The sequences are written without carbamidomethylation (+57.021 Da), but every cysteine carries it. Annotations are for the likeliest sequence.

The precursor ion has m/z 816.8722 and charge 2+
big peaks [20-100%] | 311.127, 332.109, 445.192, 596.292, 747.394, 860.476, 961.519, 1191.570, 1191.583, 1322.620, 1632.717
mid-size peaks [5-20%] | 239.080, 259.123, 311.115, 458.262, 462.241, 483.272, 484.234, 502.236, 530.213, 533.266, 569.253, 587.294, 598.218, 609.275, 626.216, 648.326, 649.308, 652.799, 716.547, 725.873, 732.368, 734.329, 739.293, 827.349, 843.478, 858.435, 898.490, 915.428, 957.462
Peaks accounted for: 311.127 y(2) | 462.241 b(4) | 648.326 b(5) | 747.394 b(6) | 860.476 b(7) | 961.519 b(8) | 1191.583 b(10) | 596.292 b(10)^2+ | 1322.620 b(11) | 587.294 b(10)-H2O^2+ | 332.109 TDD internal | 445.192 LTDD internal
Leading candidate: HPQVWVLTDDMYE - 0.99
Mods: none
Formula: C74H105N17O23S
Intensity explained: 57%
Cleavages seen: 7 of 12
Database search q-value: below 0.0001
Neutral mass: 1631.730 Da

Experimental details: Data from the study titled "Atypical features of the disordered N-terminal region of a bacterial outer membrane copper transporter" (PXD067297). The sample was obtained from Caulobacter vibrioides NA1000. Sample conditions: strain: NA1000; medium: PYE. Proteolysis: trypsin. The instrument in this experiment was timsTOF Pro.